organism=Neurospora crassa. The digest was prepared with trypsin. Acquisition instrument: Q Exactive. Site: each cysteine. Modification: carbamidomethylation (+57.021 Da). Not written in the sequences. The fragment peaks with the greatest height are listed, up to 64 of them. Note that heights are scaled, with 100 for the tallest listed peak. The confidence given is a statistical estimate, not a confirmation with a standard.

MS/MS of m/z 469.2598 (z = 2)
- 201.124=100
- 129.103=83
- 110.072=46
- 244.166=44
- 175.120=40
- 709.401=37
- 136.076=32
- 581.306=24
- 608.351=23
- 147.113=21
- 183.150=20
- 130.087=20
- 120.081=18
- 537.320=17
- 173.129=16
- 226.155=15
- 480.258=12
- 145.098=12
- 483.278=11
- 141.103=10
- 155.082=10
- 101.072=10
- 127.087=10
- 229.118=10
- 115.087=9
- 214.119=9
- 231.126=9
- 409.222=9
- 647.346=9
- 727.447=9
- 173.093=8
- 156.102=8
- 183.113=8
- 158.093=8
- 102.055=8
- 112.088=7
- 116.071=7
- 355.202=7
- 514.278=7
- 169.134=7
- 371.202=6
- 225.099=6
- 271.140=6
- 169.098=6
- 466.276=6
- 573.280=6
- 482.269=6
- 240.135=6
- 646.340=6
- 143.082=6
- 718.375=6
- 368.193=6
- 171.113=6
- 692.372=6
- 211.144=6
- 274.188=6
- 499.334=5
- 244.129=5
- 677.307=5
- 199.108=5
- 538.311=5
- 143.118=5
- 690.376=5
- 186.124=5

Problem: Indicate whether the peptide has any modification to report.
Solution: Modifications to report: none.

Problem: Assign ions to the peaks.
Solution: 147.113 is y1, 466.276 is y3, 537.320 is y4, 608.351 is y5, 709.401 is y6, 355.202 is y6++, 229.118 is b2, 129.103 is y1-H2O, 130.087 is y1-NH3, 692.372 is y6-NH3, 201.124 is a2, 244.129 is internal TAA, 112.088 is immonium R-NH3, 136.076 is immonium Y

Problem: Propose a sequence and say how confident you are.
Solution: {"DITAAYRK": "98%"}